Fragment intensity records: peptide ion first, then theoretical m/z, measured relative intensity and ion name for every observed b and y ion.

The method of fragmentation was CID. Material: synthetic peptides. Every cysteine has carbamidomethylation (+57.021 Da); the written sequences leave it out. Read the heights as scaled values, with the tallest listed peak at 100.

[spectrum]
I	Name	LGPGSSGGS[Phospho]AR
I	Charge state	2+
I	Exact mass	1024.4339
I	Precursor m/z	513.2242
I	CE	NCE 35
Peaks
[171.113, 1] b2; [175.119, 3] y1
[246.156, 7] y2; [268.166, 1] b3
[325.187, 4] b4; [379.645, 63] y8(2+)
[412.219, 8] b5; [413.154, 4] y3
[428.171, 100] y9(2+); [456.682, 30] y10(2+)
[470.176, 4] y4; [499.251, 7] b6
[527.197, 9] y5; [556.273, 2] b7
[613.294, 1] b8; [614.229, 14] y6
[701.261, 6] y7; [758.283, 4] y8
[780.292, 2] b9; [851.329, 2] b10
[855.336, 3] y9; [912.357, 1] y10

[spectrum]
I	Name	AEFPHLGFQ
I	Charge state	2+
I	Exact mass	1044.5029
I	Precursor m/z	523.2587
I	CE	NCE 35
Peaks
[201.087, 44] b2; [291.637, 1] b5(2+)
[294.145, 4] y2; [348.155, 20] b3
[349.685, 4] y6(2+); [351.166, 5] y3
[423.219, 100] y7(2+); [445.208, 4] b4
[450.224, 5] b8(2+); [464.250, 10] y4
[487.740, 9] y8(2+); [582.267, 7] b5
[601.309, 8] y5; [695.351, 7] b6
[698.362, 84] y6; [752.373, 4] b7
[845.430, 95] y7; [899.441, 21] b8

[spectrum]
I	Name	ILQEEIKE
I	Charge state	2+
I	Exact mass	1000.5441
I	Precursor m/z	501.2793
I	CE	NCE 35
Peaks
[148.060, 7] y1; [227.175, 32] b2
[259.645, 1] y4(2+); [276.155, 28] y2
[355.234, 15] b3; [388.195, 27] y6(2+)
[389.239, 14] y3; [427.753, 8] b7(2+)
[444.737, 12] y7(2+); [484.277, 18] b4
[518.282, 8] y4; [613.319, 13] b5
[647.325, 34] y5; [726.403, 42] b6
[775.383, 100] y6; [854.498, 20] b7
[888.467, 10] y7

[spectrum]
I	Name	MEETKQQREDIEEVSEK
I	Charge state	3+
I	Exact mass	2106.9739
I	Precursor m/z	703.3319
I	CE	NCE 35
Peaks
[261.090, 11] b2; [276.155, 2] y2
[363.187, 8] y3; [390.133, 8] b3
[462.256, 15] y4; [491.181, 5] b4
[516.251, 4] b8(2+); [580.772, 5] b9(2+)
[591.298, 8] y5; [617.302, 21] y10(2+)
[619.276, 2] b5; [638.285, 37] b10(2+)
[681.331, 19] y11(2+); [694.827, 12] b11(2+)
[720.341, 8] y6; [745.360, 40] y12(2+)
[747.334, 4] b6; [759.349, 9] b12(2+)
[809.408, 31] y13(2+); [823.870, 24] b13(2+)
[833.425, 22] y7; [859.931, 71] y14(2+)
[873.404, 12] b14(2+); [875.393, 3] b7
[916.920, 11] b15(2+); [924.453, 100] y15(2+)
[948.452, 4] y8; [981.441, 12] b16(2+)
[988.974, 42] y16(2+); [1077.495, 3] y9
[1275.563, 1] b10

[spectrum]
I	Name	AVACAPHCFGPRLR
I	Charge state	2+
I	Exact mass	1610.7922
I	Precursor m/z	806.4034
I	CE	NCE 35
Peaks
[242.150, 4] b3; [288.203, 20] y2
[354.168, 6] b7(2+); [402.181, 20] b4
[434.184, 6] b8(2+); [444.304, 6] y3
[453.242, 6] y7(2+); [473.218, 27] b5
[507.718, 4] b9(2+); [521.772, 12] y8(2+)
[541.357, 10] y4; [570.270, 100] b6
[584.755, 4] b11(2+); [598.378, 29] y5
[605.817, 49] y10(2+); [662.806, 18] b12(2+)
[685.832, 37] y11(2+); [707.329, 59] b7
[719.348, 18] b13(2+); [721.351, 86] y12(2+)
[745.447, 45] y6; [770.885, 45] y13(2+)
[867.360, 41] b8; [905.477, 24] y7
[1014.428, 27] b9; [1042.536, 8] y8
[1071.450, 24] b10; [1139.589, 47] y9
[1168.503, 4] b11; [1210.626, 8] y10
[1324.604, 24] b12; [1437.688, 43] b13

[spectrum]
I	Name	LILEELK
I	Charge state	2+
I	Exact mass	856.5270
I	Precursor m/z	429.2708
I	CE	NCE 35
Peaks
[147.113, 13] y1; [227.175, 7] b2
[260.197, 80] y2; [316.187, 7] y5(2+)
[340.259, 2] b3; [372.729, 100] y6(2+)
[389.239, 3] y3; [469.302, 1] b4
[518.282, 2] y4; [598.345, 3] b5
[631.366, 13] y5; [711.429, 2] b6
[744.450, 2] y6

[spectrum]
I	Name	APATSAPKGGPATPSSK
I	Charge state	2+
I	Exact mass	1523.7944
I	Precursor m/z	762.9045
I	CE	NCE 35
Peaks
[234.145, 2] y2; [240.134, 1] b3
[321.177, 4] y3; [341.182, 3] b4
[401.209, 1] y9(2+); [418.230, 46] y4
[428.214, 5] b5; [499.251, 13] b6
[513.783, 5] y11(2+); [519.277, 7] y5
[549.301, 2] y12(2+); [592.817, 6] y13(2+)
[643.341, 23] y14(2+); [646.336, 1] b15(2+)
[678.859, 12] y15(2+); [687.367, 8] y7
[689.852, 2] b16(2+); [724.399, 5] b8
[727.386, 23] y16(2+); [744.389, 20] y8
[781.420, 2] b9; [801.410, 20] y9
[838.442, 6] b10; [929.505, 4] y10
[1006.532, 7] b12; [1026.558, 100] y11
[1097.595, 18] y12; [1107.579, 51] b13
[1184.627, 12] y13; [1285.675, 7] y14
[1291.664, 4] b15; [1356.712, 5] y15
[1378.696, 1] b16

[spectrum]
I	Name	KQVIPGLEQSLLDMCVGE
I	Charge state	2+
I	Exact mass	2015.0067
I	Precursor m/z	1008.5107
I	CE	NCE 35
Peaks
[356.229, 3] b3; [464.181, 6] y4
[469.313, 47] b4; [595.221, 5] y5
[623.388, 2] b6; [710.248, 5] y6
[711.404, 3] b13(2+); [736.472, 12] b7
[776.924, 2] b14(2+); [823.332, 9] y7
[856.939, 11] b15(2+); [865.514, 9] b8
[906.473, 26] b16(2+); [934.984, 13] b17(2+)
[936.417, 6] y8; [993.573, 8] b9
[1023.449, 3] y9; [1080.605, 5] b10
[1151.507, 5] y10; [1193.689, 14] b11
[1280.550, 7] y11; [1306.773, 24] b12
[1421.800, 12] b13; [1450.655, 2] y13
[1547.708, 100] y14; [1552.840, 14] b14
[1660.792, 7] y15; [1712.871, 2] b15
[1759.860, 1] y16

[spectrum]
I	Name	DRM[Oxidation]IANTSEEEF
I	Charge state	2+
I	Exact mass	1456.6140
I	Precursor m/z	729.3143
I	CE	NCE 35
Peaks
[295.129, 4] y2; [359.171, 1] b6(2+)
[419.171, 2] b3; [424.171, 6] y3
[453.211, 1] b8(2+); [517.732, 1] b9(2+)
[532.255, 12] b4; [553.214, 3] y4
[582.253, 17] b10(2+); [603.292, 28] b5
[640.246, 15] y5; [646.775, 100] b11(2+)
[671.801, 4] y11(2+); [717.335, 11] b6
[741.294, 6] y6; [818.383, 22] b7
[855.337, 15] y7; [905.415, 11] b8
[926.374, 9] y8; [1034.457, 26] b9
[1163.500, 22] b10; [1186.493, 3] y10
[1292.542, 5] b11

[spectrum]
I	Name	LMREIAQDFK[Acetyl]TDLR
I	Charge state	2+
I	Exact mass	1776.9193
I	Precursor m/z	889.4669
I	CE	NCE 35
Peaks
[288.203, 44] y2; [401.233, 4] b3
[403.230, 2] y3; [504.278, 2] y4
[530.276, 3] b4; [643.360, 3] b5
[674.383, 4] y5; [689.354, 1] y11(2+)
[714.397, 6] b6; [767.405, 4] y12(2+)
[802.411, 1] b13(2+); [821.452, 71] y6
[832.925, 3] y13(2+); [842.455, 8] b7
[936.479, 8] y7; [957.482, 77] b8
[1064.537, 4] y8; [1104.551, 5] b9
[1135.574, 12] y9; [1248.658, 7] y10
[1274.656, 5] b10; [1375.704, 2] b11
[1377.701, 6] y11; [1490.731, 100] b12
[1603.815, 4] b13

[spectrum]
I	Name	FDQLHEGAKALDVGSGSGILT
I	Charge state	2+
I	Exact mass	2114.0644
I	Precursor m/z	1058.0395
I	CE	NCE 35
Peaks
[391.161, 2] b3; [504.245, 2] b4
[634.341, 1] y7; [641.304, 7] b5
[673.370, 5] y15(2+); [691.362, 6] y8
[712.862, 2] b13(2+); [741.373, 1] b14(2+)
[770.347, 14] b6; [784.889, 2] b15(2+)
[790.430, 11] y9; [806.420, 3] y17(2+)
[813.400, 2] b16(2+); [827.368, 6] b7
[856.916, 9] b17(2+); [862.963, 2] y18(2+)
[885.426, 17] b18(2+); [898.405, 18] b8
[905.457, 4] y10; [926.992, 7] y19(2+)
[941.968, 74] b19(2+); [984.505, 13] y20(2+)
[998.510, 100] b20(2+); [1018.542, 3] y11
[1026.500, 14] b9; [1089.579, 1] y12
[1097.537, 4] b10; [1210.621, 23] b11
[1217.674, 7] y13; [1288.711, 2] y14
[1325.648, 34] b12; [1345.732, 11] y15
[1424.717, 34] b13; [1474.775, 7] y16
[1481.738, 6] b14; [1568.770, 5] b15
[1611.834, 5] y17; [1625.792, 2] b16

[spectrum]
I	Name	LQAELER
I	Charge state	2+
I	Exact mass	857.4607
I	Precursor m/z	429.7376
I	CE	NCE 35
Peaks
[175.119, 2] y1; [242.150, 40] b2
[304.162, 3] y2; [313.187, 7] b3
[373.196, 5] y6(2+); [417.246, 5] y3
[442.230, 1] b4; [546.288, 11] y4
[617.325, 100] y5; [745.384, 3] y6

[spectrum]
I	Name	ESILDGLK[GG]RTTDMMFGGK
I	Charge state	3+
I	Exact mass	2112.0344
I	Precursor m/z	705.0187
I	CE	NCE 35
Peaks
[217.082, 1] b2; [261.156, 5] y3
[270.136, 2] y5(2+); [330.166, 4] b3
[408.224, 6] y4; [443.250, 3] b4
[485.764, 2] b8(2+); [494.217, 3] y9(2+)
[539.265, 5] y5; [558.277, 10] b5
[563.814, 5] b9(2+); [572.268, 27] y10(2+)
[614.338, 13] b10(2+); [615.298, 7] b6
[664.862, 10] b11(2+); [670.305, 22] y6
[693.337, 60] y11(2+); [722.376, 4] b12(2+)
[728.383, 1] b7; [749.879, 5] y12(2+)
[778.390, 58] y13(2+); [785.332, 20] y7
[787.896, 5] b13(2+); [835.903, 100] y14(2+)
[853.416, 3] b14(2+); [886.380, 16] y8
[892.445, 67] y15(2+); [926.950, 5] b15(2+)
[948.987, 10] y16(2+); [955.461, 2] b16(2+)
[970.520, 3] b8; [983.972, 2] b17(2+)
[987.427, 5] y9; [992.503, 7] y17(2+)
[1227.669, 3] b10

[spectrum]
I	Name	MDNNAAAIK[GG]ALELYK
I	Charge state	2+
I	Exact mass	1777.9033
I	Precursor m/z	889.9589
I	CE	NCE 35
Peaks
[310.176, 14] y2; [361.118, 4] b3
[423.260, 20] y3; [475.161, 6] b4
[489.785, 3] y7(2+); [522.251, 3] b9(2+)
[546.198, 19] b5; [552.303, 42] y4
[581.845, 4] y9(2+); [614.311, 3] b11(2+)
[617.235, 11] b6; [652.882, 13] y11(2+)
[665.387, 24] y5; [678.832, 2] b12(2+)
[688.272, 11] b7; [709.904, 6] y12(2+)
[735.375, 3] b13(2+); [736.424, 65] y6
[766.925, 49] y13(2+); [801.356, 20] b8
[816.906, 4] b14(2+); [824.439, 19] y14(2+)
[978.562, 100] y7; [1043.494, 14] b9
[1091.646, 64] y8; [1114.531, 6] b10
[1162.683, 84] y9; [1227.615, 14] b11
[1233.720, 77] y10; [1304.757, 20] y11
[1356.658, 12] b12; [1418.800, 4] y12
[1469.742, 11] b13; [1632.805, 8] b14